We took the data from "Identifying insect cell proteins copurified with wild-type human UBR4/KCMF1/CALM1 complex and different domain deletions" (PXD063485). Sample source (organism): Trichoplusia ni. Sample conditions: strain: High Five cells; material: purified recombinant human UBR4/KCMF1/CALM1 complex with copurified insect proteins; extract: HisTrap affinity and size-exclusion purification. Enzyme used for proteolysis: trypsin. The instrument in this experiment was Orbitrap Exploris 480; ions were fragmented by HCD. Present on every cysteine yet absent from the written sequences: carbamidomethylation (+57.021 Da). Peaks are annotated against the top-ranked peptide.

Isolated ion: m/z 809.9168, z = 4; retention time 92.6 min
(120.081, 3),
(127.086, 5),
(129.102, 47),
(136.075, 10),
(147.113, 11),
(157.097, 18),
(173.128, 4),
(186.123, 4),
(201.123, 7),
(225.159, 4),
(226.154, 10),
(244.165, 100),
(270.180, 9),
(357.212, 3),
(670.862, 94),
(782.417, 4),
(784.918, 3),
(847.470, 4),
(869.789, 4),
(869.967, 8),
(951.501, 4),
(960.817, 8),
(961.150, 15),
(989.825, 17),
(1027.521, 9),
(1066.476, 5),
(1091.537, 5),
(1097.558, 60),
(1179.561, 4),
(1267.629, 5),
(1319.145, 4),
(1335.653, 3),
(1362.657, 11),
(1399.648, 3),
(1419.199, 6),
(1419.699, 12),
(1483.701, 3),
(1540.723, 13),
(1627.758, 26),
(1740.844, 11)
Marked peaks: 129.102 = a2, 136.075 = imm(Y), 147.113 = y1, 157.097 = b2, 173.128 = int LS-28, 201.123 = int LS, 226.154 = y2-18, 244.165 = y2, 270.180 = b3, 357.212 = b4, 670.862 = y12^2+, 784.918 = y14^2+, 869.789 = y23^3+, 869.967 = y16^2+, 951.501 = y17^2+, 960.817 = y26^3+, 961.150 = y26^3+ 13C, 989.825 = y27^3+, 1027.521 = y28^3+, 1335.653 = b13
First choice: GVLSGTDGRIYTDYGIIDPRTGEIQVTDPK (90%)
Molecular formula: C141H226N38O49 | Matched intensity: 67% | Bonds covered: 10 of 29 | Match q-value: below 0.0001 | Taxon: Trichoplusia ni | Observed mass: 3235.638 Da | Residues the ladder does not order: G1-V2, G5-D7, G8-D13, G15-I16, I17-D18, P19-D28